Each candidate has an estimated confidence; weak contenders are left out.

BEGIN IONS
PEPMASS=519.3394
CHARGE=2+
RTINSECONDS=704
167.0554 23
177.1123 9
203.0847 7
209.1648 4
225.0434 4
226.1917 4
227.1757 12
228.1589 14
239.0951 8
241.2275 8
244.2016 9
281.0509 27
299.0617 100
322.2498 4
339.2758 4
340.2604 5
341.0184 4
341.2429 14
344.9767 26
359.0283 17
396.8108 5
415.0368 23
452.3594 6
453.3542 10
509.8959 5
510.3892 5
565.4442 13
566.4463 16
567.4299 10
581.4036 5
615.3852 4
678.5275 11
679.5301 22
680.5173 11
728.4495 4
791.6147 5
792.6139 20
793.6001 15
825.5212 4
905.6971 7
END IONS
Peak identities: {"y5": 615.3852, "y7 +PI": 825.5212}
Likeliest peptide: IVPIEVIVR
ID confidence: highly likely
Next best: none found
Mass error: -0.2 ppm
Intensity explained: 2%
Bonds covered: 2 of 8
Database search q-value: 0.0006
From protein: Phosphoribosylaminoimidazole-succinocarboxamide synthase (purC, Q9PHZ9)
Residues: 86-94
Organism: Campylobacter jejuni
Measured neutral mass: 1036.664 Da
Residues the ladder does not order: I1-V2, P3-I4, E5-R9

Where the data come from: The proteins underwent trypsin digestion. Analysis was carried out on Orbitrap Exploris 240.